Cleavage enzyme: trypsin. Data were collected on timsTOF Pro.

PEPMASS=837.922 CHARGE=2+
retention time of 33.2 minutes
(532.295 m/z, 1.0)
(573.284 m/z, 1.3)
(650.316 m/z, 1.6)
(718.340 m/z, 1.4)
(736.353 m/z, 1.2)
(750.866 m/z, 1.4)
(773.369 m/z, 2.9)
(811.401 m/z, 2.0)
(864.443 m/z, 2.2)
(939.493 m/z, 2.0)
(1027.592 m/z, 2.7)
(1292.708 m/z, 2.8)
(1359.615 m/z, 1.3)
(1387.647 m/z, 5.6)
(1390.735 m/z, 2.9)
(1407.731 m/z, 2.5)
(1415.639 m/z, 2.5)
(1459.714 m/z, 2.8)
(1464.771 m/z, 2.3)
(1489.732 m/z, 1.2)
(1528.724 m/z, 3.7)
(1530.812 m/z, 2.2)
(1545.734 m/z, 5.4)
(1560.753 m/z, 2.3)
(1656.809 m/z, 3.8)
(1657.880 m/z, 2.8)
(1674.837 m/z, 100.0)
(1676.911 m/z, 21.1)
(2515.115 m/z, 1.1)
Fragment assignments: {"811.40": "y6", "939.49": "y7 +K", "1459.71": "y11", "573.28": "b5", "736.35": "b6 +Y", "864.44": "b7 +K", "1415.64": "b11", "1528.72": "b12 +L", "718.34": "b6-H2O", "1387.65": "a11", "1674.84": "precursor"}
Peptide matches: {"KSVEEYKDC(cam)YLLK": "90%"}
Formula: C75H119N17O24S
Explained intensity: 67%